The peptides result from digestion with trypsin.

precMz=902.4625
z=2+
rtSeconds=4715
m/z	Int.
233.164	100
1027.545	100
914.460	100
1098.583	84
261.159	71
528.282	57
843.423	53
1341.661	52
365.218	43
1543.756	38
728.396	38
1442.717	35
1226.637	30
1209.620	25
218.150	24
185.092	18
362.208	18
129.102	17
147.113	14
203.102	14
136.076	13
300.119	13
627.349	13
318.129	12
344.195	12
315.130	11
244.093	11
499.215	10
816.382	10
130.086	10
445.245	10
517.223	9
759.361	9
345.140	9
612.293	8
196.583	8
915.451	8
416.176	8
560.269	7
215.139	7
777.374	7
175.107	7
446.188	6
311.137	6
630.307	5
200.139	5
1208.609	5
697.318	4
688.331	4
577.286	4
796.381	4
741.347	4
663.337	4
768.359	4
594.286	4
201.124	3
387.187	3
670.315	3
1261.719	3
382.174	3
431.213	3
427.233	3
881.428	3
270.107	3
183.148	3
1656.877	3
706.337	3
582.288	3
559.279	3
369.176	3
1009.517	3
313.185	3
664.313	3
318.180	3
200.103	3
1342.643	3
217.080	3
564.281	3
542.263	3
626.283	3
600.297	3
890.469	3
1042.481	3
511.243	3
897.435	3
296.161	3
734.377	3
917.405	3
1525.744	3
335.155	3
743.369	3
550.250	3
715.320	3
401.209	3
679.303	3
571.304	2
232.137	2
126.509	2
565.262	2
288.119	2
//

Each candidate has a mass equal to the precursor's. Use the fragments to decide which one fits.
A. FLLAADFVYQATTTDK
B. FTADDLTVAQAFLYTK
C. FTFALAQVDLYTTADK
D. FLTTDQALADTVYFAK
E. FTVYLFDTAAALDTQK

FLTTDQALADTVYFAK (D). Count of matched b and y ions: 4 for A, 2 for B, 3 for C, 19 for D and 2 for E.

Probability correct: 99%
Peak labels:
y1-H2O: 129.102
y1-NH3: 130.086
immonium Y: 136.076
y1: 147.113
TT-CO internal: 175.107
TT-H2O internal: 185.092
QA internal: 200.103
y2-H2O: 200.139
y2-NH3: 201.124
TT internal: 203.102
LT internal: 215.139
TD internal: 217.080
y2: 218.150
a2: 233.164
DQ internal: 244.093
b2: 261.159
ADT-H2O internal: 270.107
ADT internal: 288.119
TTD-H2O internal: 300.119
YF internal: 311.137
QAL internal: 313.185
DQA internal: 315.130
TTD internal: 318.129
b3-H2O: 344.195
TDQ internal: 345.140
b3: 362.208
y3: 365.218
YFA internal: 382.174
ADTV internal: 387.187
TDQA internal: 416.176
LTTD internal: 431.213
b4-H2O: 445.245
TTDQ internal: 446.188
y4: 528.282
b5-H2O: 560.269
y5: 627.349
b6-H2O: 688.331
b6: 706.337
y6: 728.396
b7-H2O: 759.361
b7: 777.374
y7: 843.423
b8: 890.469
y8-NH3: 897.435
y8: 914.460
y9: 1027.545
y10: 1098.583
y11-NH3: 1209.620
y11: 1226.637
y12: 1341.661
y13: 1442.717
y14-H2O: 1525.744
y14: 1543.756